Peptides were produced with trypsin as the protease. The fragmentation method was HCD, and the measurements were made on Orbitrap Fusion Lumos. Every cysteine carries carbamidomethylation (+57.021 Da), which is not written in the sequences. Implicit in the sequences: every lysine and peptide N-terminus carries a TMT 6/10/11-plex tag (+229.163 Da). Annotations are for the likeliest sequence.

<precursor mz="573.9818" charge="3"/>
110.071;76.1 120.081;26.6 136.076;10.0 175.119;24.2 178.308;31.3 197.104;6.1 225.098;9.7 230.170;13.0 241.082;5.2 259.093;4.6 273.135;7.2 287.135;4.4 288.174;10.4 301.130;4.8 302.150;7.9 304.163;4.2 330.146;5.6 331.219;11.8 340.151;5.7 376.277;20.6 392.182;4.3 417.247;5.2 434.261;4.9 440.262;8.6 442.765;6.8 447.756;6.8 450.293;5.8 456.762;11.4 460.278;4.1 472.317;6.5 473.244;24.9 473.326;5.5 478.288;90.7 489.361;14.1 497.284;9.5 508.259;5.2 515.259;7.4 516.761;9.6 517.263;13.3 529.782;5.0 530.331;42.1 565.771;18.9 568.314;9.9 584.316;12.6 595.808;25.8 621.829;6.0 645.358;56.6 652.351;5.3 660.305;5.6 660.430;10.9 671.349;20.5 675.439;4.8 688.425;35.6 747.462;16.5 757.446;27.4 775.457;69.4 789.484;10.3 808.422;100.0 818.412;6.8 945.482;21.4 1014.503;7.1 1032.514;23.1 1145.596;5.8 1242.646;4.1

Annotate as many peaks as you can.
808.422 (y6+), 478.288 (b2+), 110.071 (immonium H), 775.457 (b5+), 645.358 (y5+), 530.331 (y4+), 688.425 (b4+), 757.446 (b5-H2O+), 120.081 (immonium F), 595.808 (b8++), 473.244 (y7++), 175.119 (y1+), 1032.514 (y8+), 945.482 (y7+), 747.462 (a5+), 230.170 (whole tag), 331.219 (b1+), 456.762 (b6++), 660.430 (a4+), 136.076 (immonium Y), 225.098 (int SH), 516.761 (y8++), 273.135 (int HY-CO), 1014.503 (y8-H2O+), 447.756 (b6-H2O++), 197.104 (int SH-CO), 621.829 (y10++), 1145.596 (y9+), 450.293 (a2+), 652.351 (b9++), 417.247 (y3+), 301.130 (int HY), 287.135 (y2-NH3+), 392.182 (int YDL), 304.163 (y2+), 1242.646 (y10+), 460.278 (b2-H2O+)

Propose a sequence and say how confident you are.
1. TFPLSHYDLLER | 99%